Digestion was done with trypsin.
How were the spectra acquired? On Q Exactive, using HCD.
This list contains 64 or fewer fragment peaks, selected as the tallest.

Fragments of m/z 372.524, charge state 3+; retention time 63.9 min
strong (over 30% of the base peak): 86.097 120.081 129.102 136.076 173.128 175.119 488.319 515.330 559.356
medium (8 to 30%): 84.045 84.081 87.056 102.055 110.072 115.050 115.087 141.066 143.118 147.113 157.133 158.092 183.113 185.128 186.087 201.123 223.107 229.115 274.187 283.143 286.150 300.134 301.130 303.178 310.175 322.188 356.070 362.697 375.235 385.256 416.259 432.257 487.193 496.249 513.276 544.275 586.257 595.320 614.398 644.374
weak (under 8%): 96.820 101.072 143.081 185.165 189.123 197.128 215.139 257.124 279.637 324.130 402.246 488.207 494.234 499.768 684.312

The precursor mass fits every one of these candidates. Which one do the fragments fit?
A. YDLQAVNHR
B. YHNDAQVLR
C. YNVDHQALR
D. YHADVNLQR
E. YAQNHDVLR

D
Ion types: b and y; matched: 2 for A, 3 for B, 1 for C, 6 for D and 1 for E.

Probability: 99%
Matched peaks: 86.097: Imm-L/I, 175.119: y1, 136.076: Imm-Y, 487.193: b4, 303.178: y2, 87.056: Imm-N, 301.130: b2, 416.259: y3, 513.276: y4-NH3, 286.150: y2-NH3, 84.045: Imm-Q-NH3, 586.257: b5, 110.072: Imm-H, 158.092: y1-NH3, 101.072: Imm-Q, 324.130: int. HAD
Probable co-eluting peptide: GGAALSIR, 2+, precursor 372.72. Ions: 115.050: b2, 186.087: b3, 257.124: b4, 375.235: y3, 488.319: y4, 559.356: y5